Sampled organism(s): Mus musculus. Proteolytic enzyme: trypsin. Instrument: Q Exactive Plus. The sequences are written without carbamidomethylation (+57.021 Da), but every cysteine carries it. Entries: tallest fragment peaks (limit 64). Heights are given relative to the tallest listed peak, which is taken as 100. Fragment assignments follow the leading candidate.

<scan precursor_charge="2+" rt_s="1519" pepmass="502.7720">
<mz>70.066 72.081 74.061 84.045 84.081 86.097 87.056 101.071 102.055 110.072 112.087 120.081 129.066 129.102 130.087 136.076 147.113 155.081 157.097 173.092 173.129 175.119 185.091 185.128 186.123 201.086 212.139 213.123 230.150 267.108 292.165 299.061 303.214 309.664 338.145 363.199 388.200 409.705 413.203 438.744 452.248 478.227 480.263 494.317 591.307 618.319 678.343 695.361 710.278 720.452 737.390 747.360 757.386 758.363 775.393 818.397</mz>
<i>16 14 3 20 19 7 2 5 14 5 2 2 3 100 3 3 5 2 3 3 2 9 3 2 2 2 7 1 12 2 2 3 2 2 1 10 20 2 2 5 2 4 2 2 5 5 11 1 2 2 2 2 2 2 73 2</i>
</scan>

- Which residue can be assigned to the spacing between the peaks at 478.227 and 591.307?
  The gap amounts to 113.080; the matching residue is leucine or isoleucine (L/I) at residue mass 113.084.

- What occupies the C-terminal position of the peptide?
  Residue: arginine (R).

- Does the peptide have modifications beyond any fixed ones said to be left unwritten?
  Negative.

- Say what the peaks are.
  [(175.119, "y1"), (363.199, "y3"), (478.227, "y4"), (591.307, "y5"), (678.343, "y6"), (775.393, "y7"), (388.200, "y7^2+"), (452.248, "y8^2+"), (230.150, "b2"), (757.386, "y7-18"), (758.363, "y7-17"), (212.139, "b2-18"), (213.123, "b2-17"), (74.061, "a1"), (157.097, "internal PS-28"), (185.091, "internal PS"), (413.203, "internal PSLD"), (70.066, "imm(P)"), (84.081, "imm(K-17)"), (86.097, "imm(L/I)"), (112.087, "imm(R-17)")]

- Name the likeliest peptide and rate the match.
  #1 TKPSLDSTR: high, 99%

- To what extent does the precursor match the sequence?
  Theory gives m/z 502.7722; the error is then -0.4 ppm.

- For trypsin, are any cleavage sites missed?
  Count: 0.